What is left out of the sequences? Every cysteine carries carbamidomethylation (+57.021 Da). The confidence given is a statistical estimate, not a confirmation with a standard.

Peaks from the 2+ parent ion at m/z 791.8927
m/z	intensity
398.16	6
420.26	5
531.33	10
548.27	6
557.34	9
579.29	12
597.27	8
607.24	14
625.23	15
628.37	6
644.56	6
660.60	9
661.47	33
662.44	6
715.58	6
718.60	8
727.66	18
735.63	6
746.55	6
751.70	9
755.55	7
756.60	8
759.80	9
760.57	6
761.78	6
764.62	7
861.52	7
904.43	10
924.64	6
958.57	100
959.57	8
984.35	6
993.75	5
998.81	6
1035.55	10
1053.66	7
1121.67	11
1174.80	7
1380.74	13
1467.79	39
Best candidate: (fo)-SSGTSYPDVLKCLK
Reliability: toss-up
Competing matches: S(fo)SGTSYPDVLKCLK, long shot; SS(fo)GTSYPDVLKCLK, long shot
Localization is not certain.
Taxon: Bos taurus
Neutral mass: 1581.771 Da
Annotation, taking the likeliest candidate: y4 = 548.27 | y5 +L = 661.47 | y12 = 1380.74 | y13 +S = 1467.79 | b10 = 1035.55 | y4-NH3 = 531.33 | y5-NH3 = 644.56 | b9-H2O = 904.43

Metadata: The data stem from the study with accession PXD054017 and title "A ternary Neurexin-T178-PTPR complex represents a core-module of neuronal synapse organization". The study's record names Mus musculus and Rattus norvegicus. Conditions of this sample: material: brain membrane fraction; treatment: affinity purification with anti-NRX1-3; method: Orbitrap Elite, CID top10. Proteins were digested with trypsin. Ion dissociation was performed by CID. Fragment m/z values are accurate only to about 0.5.